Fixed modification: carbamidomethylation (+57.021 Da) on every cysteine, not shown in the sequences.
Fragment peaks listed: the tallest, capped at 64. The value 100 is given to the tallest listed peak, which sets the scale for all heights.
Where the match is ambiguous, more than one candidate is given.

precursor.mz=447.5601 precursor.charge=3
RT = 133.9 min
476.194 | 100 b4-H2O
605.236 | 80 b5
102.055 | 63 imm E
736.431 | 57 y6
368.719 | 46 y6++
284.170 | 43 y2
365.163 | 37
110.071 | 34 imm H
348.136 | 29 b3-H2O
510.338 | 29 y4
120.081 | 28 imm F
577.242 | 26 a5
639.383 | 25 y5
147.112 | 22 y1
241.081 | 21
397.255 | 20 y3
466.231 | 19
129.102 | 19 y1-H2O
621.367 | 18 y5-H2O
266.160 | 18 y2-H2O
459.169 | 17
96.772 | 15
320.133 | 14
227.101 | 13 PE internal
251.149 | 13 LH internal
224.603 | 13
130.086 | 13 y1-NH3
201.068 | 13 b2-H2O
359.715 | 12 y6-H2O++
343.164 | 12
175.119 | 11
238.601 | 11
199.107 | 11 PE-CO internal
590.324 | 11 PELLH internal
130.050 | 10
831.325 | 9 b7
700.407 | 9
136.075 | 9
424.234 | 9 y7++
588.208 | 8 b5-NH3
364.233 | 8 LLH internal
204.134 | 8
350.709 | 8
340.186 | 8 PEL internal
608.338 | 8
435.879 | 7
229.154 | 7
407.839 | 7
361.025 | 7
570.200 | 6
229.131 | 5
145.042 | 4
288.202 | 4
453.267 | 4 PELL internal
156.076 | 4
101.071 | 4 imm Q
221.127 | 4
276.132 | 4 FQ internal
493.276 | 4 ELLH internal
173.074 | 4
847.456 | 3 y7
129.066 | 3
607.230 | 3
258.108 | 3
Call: M(ox)AFQE(-h2o)PELLHK, 30%

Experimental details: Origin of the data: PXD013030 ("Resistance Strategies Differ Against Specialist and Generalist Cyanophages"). Recorded for this sample: organism: Synechococcus; treatment: cyanophage infection. The protease used was trypsin. The measurements used Q Exactive as the mass spectrometer and HCD for fragmentation.